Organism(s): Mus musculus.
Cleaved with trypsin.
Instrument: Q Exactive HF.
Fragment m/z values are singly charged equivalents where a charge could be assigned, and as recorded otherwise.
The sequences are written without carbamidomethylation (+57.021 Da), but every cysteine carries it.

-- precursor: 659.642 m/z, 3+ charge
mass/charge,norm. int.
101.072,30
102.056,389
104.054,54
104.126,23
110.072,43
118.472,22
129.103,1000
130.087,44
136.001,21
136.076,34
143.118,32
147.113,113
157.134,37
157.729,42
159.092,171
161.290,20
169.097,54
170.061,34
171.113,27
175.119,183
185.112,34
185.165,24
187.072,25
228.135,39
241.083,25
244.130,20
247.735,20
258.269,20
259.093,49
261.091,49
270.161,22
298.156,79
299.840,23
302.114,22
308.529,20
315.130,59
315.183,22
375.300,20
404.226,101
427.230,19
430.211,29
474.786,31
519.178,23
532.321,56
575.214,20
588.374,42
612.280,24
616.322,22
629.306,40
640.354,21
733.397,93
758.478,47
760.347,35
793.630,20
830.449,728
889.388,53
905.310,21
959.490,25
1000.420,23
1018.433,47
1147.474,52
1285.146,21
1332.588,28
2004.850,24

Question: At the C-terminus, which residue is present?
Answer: Arginine (R).

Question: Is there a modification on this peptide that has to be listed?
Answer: None.

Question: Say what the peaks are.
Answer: 175.12 [y1 +R]; 404.23 [y3 +TQ]; 532.32 [y4 +K]; 733.40 [y6 +SN]; 830.45 [y7 +P]; 959.49 [y8 +E]; 315.18 [b2 +KW]; 430.21 [b3 +D]; 629.31 [b5 +AQ]; 760.35 [b6 +M]; 889.39 [b7 +E]; 1018.43 [b8 +E]; 1147.47 [b9 +E]; 298.16 [b2-NH3]; 612.28 [b5-NH3]; 1000.42 [b8-H2O]; 315.13 [int DAQ]; 427.23 [int PSNK]; 519.18 [int MEEE]; 101.07 [imm. Q]; 102.06 [imm. E]; 104.05 [imm. M]; 159.09 [imm. W]

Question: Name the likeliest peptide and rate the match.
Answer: KWDAQMEEEPSNKTQR
ID confidence: near certain, 99%

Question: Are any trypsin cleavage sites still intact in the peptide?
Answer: It contains 2, located after K1 and K13.

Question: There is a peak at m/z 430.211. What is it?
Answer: Ion: b3. m/z: 430.211. Corresponds to the first 3 residues (KWD), charge 1+.

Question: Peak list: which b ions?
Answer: b2, b3, b5, b6, b7, b8 and b9.

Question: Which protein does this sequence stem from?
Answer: Nucleolar GTP-binding protein 2 (Gnl2, Q99LH1), residues 657 to 672.